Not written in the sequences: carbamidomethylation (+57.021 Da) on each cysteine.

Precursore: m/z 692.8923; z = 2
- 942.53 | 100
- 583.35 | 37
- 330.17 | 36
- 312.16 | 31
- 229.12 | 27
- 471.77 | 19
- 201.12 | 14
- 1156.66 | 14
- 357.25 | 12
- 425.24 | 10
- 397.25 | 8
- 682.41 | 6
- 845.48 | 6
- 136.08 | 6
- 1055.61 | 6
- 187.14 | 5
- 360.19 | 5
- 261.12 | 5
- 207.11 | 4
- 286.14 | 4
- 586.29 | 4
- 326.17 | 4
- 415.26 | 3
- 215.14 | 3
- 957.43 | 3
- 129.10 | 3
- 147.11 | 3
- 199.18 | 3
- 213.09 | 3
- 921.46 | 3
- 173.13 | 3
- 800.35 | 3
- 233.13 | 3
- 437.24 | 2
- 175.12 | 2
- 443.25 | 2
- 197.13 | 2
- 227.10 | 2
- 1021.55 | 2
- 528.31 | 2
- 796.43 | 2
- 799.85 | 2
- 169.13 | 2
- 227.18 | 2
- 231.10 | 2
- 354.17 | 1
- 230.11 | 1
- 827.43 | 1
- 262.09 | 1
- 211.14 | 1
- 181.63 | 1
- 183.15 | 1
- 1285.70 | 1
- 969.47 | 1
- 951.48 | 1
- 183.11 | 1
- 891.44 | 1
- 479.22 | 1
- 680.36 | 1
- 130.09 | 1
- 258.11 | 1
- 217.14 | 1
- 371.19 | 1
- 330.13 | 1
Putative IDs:
* VETLPYVPEPIK (confidence 99%)
Elemental formula: C66H105N13O19
Precursor mass error: +3.7 ppm
Cleavages seen: 9 of 11
Ions assigned: 129.10 y1-H2O, 130.09 y1-NH3, 136.08 immonium Y, 147.11 y1, 169.13 internal-VP-CO, 183.15 internal-LP-CO, 187.14 internal-TL-CO, 197.13 internal-VP, 201.12 a2, 211.14 internal-LP, 213.09 internal-ET-H2O, 215.14 internal-TL, 227.10 internal-PE, 229.12 b2, 231.10 internal-ET, 233.13 internal-PY-CO, 261.12 internal-PY, 312.16 b3-H2O, 326.17 internal-VPE, 330.17 b3, 357.25 y3, 360.19 internal-PYV, 415.26 a4, 425.24 b4-H2O, 437.24 internal-PEPI, 443.25 b4, 471.77 y8++, 528.31 y9++, 583.35 y5, 586.29 internal-PYVPE, 682.41 y6, 845.48 y7, 942.53 y8, 1055.61 y9, 1156.66 y10, 1285.70 y11

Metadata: Species sampled: Cricetulus griseus. Conditions of this sample: strain: CHO-K1GS (non-antibody producing); material: cell pellet; medium: CD FortiCHO with 4 mM L-glutamine; treatment: cycloheximide before harvest; dose: 100 µg/ml for 5 min; time: 96 h (exponential phase). Protein cleavage by trypsin. The instrument in this experiment was Orbitrap Eclipse; ions were fragmented by HCD.